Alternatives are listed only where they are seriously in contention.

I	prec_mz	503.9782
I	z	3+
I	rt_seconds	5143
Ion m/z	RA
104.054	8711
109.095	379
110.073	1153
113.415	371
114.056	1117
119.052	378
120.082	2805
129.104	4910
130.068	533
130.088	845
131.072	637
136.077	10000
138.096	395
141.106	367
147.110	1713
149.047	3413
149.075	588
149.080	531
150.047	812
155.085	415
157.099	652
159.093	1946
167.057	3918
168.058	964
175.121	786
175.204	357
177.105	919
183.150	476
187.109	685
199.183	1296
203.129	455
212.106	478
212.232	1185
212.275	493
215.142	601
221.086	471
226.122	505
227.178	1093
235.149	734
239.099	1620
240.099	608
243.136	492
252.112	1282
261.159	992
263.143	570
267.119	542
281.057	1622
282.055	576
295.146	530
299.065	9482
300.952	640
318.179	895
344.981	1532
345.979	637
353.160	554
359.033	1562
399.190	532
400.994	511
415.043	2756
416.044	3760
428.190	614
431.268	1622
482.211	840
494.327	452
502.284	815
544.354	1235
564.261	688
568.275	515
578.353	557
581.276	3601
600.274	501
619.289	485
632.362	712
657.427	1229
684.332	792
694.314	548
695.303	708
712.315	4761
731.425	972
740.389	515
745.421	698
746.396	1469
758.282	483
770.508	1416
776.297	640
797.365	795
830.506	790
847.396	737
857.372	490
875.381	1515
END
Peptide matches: {"LTNPNTVIILIGNK": "fairly confident, 90%"}
Mass error: +13.3 ppm; Bonds covered: 8 of 13; Source protein: Ras-related protein Rab-14 (RAB14, P61106); Species: Homo sapiens; Cleavage: one end was not made by the enzyme
Fragment assignments:
y1	147.11
y2	261.16
y3	318.18
y4	431.27
y5	544.35
y6	657.43
y7	770.51
b2	215.14
b7	740.39
y1-H2O	129.10
y1-NH3	130.09

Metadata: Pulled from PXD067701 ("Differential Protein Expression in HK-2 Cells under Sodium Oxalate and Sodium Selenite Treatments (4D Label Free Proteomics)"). The sample material stems from Homo sapiens. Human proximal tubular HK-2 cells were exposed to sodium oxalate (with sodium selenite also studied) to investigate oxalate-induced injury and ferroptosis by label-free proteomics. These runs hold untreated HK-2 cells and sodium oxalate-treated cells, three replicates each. Recorded for this sample: strain: HK-2; material: cells. Digestion of the proteins employed trypsin. Mass spectrometer: Q Exactive. Fragmentation method: HCD.